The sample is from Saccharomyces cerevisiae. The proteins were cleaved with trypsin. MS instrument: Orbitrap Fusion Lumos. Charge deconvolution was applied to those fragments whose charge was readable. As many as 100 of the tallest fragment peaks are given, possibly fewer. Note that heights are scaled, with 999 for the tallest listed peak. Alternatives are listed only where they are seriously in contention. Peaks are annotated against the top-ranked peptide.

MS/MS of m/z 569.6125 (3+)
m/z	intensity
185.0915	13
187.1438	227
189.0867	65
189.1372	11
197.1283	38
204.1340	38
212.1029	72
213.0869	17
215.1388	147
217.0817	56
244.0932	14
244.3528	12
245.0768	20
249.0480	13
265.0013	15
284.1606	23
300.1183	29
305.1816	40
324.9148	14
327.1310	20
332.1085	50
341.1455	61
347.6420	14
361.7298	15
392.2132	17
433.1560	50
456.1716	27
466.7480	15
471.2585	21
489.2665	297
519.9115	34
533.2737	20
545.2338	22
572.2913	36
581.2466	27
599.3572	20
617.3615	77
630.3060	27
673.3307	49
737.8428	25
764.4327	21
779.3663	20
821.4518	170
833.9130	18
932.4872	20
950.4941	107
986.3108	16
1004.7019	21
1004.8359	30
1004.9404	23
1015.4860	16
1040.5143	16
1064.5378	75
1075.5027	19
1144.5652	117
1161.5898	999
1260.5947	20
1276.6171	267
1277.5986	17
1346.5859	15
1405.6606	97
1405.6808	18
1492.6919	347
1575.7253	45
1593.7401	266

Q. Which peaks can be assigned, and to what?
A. [(204.1340, "y2 +GK"), (305.1816, "y3 +T"), (392.2132, "y4 +S"), (489.2665, "y5 +P"), (617.3615, "y6 +K"), (764.4327, "y7 +F"), (821.4518, "y8 +G"), (950.4941, "y9 +E"), (1064.5378, "y10 +N"), (1161.5898, "y11 +P"), (1276.6171, "y12 +D"), (1405.6606, "y13 +E"), (1492.6919, "y14 +S"), (1593.7401, "y15 +T"), (215.1388, "b2 +IT"), (471.2585, "y5-H2O"), (599.3572, "y6-H2O"), (932.4872, "y9-H2O"), (466.7480, "y9-H2O²⁺"), (1144.5652, "y11-NH3"), (572.2913, "y11-H2O²⁺"), (737.8428, "y14-H2O²⁺"), (1575.7253, "y15-H2O"), (197.1283, "b2-H2O"), (284.1606, "b3-H2O"), (187.1438, "a2"), (185.0915, "int. PS"), (189.0867, "int. TS"), (212.1029, "int. PN"), (213.0869, "int. DP"), (217.0817, "int. SE"), (244.0932, "int. NE"), (245.0768, "int. ED"), (327.1310, "int. DPN"), (332.1085, "int. SED"), (341.1455, "int. PNE"), (433.1560, "int. TSED"), (456.1716, "int. EDPN"), (545.2338, "int. PNEGF"), (673.3307, "int. PNEGFK")]

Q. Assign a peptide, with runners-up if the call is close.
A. ITSEDPNEGFKPSTGK
Estimated confidence: 0.99

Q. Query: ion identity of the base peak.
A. The annotation at m/z 1161.5898 is y11, which stands for the last 11 residues (PNEGFKPSTGK), charge 1+.